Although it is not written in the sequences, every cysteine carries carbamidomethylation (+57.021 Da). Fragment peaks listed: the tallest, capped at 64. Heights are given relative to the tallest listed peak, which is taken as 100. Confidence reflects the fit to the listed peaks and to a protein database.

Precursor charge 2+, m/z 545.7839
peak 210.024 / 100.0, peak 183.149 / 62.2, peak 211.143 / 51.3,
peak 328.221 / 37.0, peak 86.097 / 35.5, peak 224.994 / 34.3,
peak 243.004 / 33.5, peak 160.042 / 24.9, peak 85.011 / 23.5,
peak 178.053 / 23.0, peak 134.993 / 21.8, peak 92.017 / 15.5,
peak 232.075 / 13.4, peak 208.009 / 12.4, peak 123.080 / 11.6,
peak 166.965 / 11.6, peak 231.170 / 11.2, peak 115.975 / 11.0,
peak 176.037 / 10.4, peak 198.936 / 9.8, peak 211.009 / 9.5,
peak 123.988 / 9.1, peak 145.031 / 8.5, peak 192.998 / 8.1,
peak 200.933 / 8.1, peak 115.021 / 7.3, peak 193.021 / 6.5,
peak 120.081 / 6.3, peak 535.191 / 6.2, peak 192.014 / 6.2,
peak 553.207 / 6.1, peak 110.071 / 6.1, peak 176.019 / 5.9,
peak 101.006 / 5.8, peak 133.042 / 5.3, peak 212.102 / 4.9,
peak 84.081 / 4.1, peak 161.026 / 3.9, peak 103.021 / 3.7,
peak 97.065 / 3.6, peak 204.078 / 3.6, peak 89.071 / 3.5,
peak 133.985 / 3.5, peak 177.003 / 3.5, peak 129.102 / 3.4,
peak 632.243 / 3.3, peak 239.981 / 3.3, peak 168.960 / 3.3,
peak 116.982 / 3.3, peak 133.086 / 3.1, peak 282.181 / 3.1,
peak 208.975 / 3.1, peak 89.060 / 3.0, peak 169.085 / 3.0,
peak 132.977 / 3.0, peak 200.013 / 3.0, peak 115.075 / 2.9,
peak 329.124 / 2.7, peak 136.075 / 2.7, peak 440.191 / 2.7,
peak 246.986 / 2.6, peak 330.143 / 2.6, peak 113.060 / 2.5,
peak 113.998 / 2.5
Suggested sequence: ACASYPIPLV
Confidence: tentative
Annotated peaks: Imm-L/I = 86.10; Imm-C(cam) = 133.04; Imm-Y = 136.08; a2 = 204.08; y2 = 231.17; b2 = 232.08; y3 = 328.22; b5-H2O = 535.19; b5 = 553.21; b6-H2O = 632.24

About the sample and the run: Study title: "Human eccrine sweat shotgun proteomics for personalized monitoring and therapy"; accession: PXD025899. The sample material stems from Homo sapiens. Recorded for this sample: material: eccrine sweat; clinical group: healthy. Protease: trypsin. What were the spectra measured on? Q Exactive Plus. Fragment m/z values are singly charged equivalents where a charge could be assigned, and as recorded otherwise.